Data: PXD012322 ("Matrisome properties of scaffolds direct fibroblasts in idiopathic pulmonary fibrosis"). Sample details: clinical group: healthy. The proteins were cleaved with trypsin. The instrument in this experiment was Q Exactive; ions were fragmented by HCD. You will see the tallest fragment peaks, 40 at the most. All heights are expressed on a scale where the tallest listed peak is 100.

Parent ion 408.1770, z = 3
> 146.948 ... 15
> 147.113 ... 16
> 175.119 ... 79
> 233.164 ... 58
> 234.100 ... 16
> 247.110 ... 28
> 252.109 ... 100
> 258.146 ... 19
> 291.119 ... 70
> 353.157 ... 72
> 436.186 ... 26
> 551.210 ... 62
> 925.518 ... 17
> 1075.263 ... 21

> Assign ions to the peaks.
y1 +K (147.113) | y3 +C(cam)E (436.186) | y4 +D (551.210) | b2 +HN (252.109) | b3 +T (353.157) | y2-H2O (258.146) | b2-H2O (234.100)

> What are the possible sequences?
HNTYGVDC(cam)EK [99%]

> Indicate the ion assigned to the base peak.
m/z 252.109 is identified as b2, representing the first 2 residues (HN), charge 1+.

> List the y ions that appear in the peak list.
y1, y3 and y4.

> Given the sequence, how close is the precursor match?
The calculated m/z comes out at 408.1768, for an error of +0.6 ppm.

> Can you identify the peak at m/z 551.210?
Peak at m/z 551.210, assigned y4: the last 4 residues (DCEK), charge 1+.